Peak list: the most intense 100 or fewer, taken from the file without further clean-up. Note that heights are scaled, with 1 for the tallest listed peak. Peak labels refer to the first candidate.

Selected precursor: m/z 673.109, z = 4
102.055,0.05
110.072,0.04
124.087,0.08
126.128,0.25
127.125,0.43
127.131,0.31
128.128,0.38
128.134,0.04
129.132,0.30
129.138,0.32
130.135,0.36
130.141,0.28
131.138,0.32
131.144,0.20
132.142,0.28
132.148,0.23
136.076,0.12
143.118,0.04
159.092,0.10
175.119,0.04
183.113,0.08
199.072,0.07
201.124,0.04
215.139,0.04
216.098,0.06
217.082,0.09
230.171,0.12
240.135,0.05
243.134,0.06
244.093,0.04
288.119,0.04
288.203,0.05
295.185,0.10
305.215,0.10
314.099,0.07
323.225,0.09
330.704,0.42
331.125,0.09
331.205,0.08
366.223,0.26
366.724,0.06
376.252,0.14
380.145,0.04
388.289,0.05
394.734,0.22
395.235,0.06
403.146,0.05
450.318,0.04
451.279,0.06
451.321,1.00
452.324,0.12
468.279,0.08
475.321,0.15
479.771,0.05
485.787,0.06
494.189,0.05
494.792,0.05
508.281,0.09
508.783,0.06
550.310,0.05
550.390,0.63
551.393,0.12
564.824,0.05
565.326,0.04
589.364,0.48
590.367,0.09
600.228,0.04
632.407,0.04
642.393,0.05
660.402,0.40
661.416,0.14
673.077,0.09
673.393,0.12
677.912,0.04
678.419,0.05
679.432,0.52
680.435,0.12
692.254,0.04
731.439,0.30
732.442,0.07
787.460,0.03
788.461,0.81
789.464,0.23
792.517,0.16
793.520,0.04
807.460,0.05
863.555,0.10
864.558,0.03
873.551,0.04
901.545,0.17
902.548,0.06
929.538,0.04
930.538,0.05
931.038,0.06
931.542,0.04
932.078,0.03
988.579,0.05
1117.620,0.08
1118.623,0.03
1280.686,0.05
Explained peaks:
m/z 102.055: E immonium
m/z 126.128: reporter ion
m/z 127.125: reporter ion
m/z 127.131: reporter ion
m/z 128.128: reporter ion
m/z 128.134: reporter ion
m/z 129.132: reporter ion
m/z 129.138: reporter ion
m/z 130.135: reporter ion
m/z 130.141: reporter ion
m/z 131.138: reporter ion
m/z 131.144: reporter ion
m/z 132.142: reporter ion
m/z 132.148: reporter ion
m/z 136.076: Y immonium
m/z 183.113: internal-LS-H2O
m/z 199.072: internal-SE-H2O
m/z 201.124: internal-LS
m/z 215.139: internal-IE-CO
m/z 216.098: internal-SQ
m/z 217.082: internal-SE
m/z 243.134: internal-IE
m/z 244.093: internal-QD
m/z 288.119: internal-SEA
m/z 305.215: cleaved tag
m/z 331.125: internal-SQD
m/z 376.252: b1
m/z 380.145: internal-SEY
m/z 403.146: internal-DSEA
m/z 451.321: y1
m/z 452.324: y1 M+1
m/z 475.321: b2
m/z 494.189: internal-YSQD
m/z 550.390: y2
m/z 551.393: y2 M+1
m/z 589.364: b3
m/z 590.367: b3 M+1
m/z 632.407: a4
m/z 642.393: b4-H2O
m/z 660.402: b4
m/z 661.416: y3-H2O
m/z 679.432: y3
m/z 680.435: y3 M+1
m/z 731.439: b5
m/z 732.442: b5 M+1
m/z 788.461: b6
m/z 789.464: b6 M+1
m/z 792.517: y4
m/z 793.520: y4 M+1
m/z 863.555: y5
m/z 864.558: y5 M+1
m/z 873.551: a7
m/z 901.545: b7
m/z 902.548: b7 M+1
m/z 988.579: b8
m/z 1117.620: b9
m/z 1118.623: b9 M+1
m/z 1280.686: b10
Leading candidate: (+304.21)-AVNAAGLSEYSQDSEAIEVK(+304.21)
Conf.: 99%
Could also be: none found
PTMs: a TMTpro tag on the N-terminus and a TMTpro tag on K20
Calculated mass: 2688.4103 Da
Protein's organism: Mus musculus
Order not shown by the fragments: S11-E15

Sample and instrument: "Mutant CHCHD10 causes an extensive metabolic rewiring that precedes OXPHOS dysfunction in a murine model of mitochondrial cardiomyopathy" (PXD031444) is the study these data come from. Species: Mus musculus. Sample conditions: material: heart. Protease for the digest: trypsin. These are HCD spectra acquired on Orbitrap Fusion Lumos.